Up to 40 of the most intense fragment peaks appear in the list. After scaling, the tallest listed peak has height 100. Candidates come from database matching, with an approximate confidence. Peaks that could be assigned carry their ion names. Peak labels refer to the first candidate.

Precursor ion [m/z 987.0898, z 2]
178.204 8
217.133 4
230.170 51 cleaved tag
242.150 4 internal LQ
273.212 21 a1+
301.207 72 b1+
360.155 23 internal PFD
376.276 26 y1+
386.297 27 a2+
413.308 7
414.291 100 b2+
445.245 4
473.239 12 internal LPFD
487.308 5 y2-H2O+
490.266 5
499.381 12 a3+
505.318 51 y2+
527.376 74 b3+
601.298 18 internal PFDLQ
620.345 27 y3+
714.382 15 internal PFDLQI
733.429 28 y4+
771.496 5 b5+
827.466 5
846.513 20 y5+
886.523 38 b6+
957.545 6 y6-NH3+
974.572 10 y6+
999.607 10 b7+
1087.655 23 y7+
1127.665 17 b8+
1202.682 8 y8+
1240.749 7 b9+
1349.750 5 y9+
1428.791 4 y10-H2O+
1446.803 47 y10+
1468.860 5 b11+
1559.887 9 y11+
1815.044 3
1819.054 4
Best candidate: [+229.1629]-AILPFDLQIIDEK[+229.1629] [99%]
Modified residues: a TMT 6/10/11-plex tag on the N-terminus and a TMT 6/10/11-plex tag on K13 | Chemical formula: C87[13C]8H155N17[15N]2O25 | Monoisotopic mass: 1972.1651 Da | Mass error: -0.0 ppm | Intensity explained: 95% | Measured neutral mass: 1972.165 Da | Order not fixed by the main ion series: none

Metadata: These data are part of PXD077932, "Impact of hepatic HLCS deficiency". Sample origin: Mus musculus. Sample conditions: run type: fraction series; material: liver; genotype: Hlcs floxed; time: 24 h fasted; tmt mix: eGFP-injected control and iCre-injected Hlcs liver knockout; fraction: 10. The peptides come from proteins digested with trypsin. Which instrument and fragmentation? Orbitrap Fusion Lumos and HCD.